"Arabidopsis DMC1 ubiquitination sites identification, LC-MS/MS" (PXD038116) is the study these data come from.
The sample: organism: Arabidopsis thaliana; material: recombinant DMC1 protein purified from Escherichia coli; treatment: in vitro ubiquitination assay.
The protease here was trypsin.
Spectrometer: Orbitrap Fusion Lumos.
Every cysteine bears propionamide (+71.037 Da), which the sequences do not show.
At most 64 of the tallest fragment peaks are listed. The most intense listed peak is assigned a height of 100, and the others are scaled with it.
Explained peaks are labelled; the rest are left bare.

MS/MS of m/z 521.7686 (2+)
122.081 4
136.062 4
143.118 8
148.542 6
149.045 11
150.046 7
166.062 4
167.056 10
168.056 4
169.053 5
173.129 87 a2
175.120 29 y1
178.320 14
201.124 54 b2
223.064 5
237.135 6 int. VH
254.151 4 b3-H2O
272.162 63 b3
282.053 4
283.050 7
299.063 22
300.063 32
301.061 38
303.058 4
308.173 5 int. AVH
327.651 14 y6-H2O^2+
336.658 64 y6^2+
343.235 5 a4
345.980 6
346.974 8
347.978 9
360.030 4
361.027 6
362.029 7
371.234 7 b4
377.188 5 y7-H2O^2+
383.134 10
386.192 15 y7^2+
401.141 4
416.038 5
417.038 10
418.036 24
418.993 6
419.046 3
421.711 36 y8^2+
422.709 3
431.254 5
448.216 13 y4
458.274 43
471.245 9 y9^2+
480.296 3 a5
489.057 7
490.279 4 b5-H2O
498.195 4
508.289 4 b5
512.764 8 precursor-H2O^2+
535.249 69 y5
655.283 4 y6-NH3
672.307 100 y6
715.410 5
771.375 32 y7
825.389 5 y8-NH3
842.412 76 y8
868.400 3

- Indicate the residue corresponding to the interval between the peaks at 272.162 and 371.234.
  The step is 99.072; valine (V) has residue mass 99.068 and matches it.

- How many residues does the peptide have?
  Length: 10 residues.

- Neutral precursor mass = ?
  Taking the proton mass 1.00728 off the m/z and then multiplying by 2 gives 1041.523 Da.

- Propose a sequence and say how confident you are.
  TVAVHSSADR, probability 99%

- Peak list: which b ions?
  b2, b3, b4 and b5.

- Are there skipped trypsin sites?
  No, none.